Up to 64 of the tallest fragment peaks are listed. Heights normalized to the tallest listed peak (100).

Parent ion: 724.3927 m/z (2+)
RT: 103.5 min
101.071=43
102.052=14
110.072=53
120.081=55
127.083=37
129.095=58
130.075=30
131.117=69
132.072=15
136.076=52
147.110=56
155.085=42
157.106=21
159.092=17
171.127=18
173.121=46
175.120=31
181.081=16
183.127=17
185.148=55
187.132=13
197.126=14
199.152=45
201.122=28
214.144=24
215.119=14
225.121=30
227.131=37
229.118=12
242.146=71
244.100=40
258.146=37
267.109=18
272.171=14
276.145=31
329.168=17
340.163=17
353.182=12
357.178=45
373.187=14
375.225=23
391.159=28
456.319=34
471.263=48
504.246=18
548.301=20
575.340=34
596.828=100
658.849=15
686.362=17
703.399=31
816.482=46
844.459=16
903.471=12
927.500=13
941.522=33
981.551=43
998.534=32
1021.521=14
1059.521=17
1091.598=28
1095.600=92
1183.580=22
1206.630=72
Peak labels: 147.110 -> y1 +K, 375.225 -> y3 +VE, 575.340 -> y5 +SI, 703.399 -> y6 +Q, 816.482 -> y7 +L, 1091.598 -> y9 +FQ, 1206.630 -> y10 +D, 242.146 -> b2 +IQ, 357.178 -> b3 +D, 504.246 -> b4 +F, 258.146 -> y2-H2O, 686.362 -> y6-NH3, 927.500 -> y8-NH3, 658.849 -> y11-H2O++, 225.121 -> b2-NH3, 391.159 -> int(QDF), 101.071 -> imm. Q, 120.081 -> imm. F
Possible identities:
  IQDFQLQSIVEK | confident, 99%
Modified residues: none; Elemental formula: C65H106N16O21; Precursor mass error: -0.7 ppm; Bond coverage: 8 of 11; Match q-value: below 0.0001; Neutral mass: 1446.771 Da; Order not fixed by the main ion series: I1-Q2, S8-I9, V10-E11

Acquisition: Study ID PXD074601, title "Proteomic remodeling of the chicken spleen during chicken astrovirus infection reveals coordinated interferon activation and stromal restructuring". The sample is from Gallus gallus. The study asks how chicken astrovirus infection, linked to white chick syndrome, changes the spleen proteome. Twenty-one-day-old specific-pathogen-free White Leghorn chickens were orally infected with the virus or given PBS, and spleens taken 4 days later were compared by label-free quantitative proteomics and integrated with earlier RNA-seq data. Enzyme: trypsin. Note that the instrument was Q Exactive.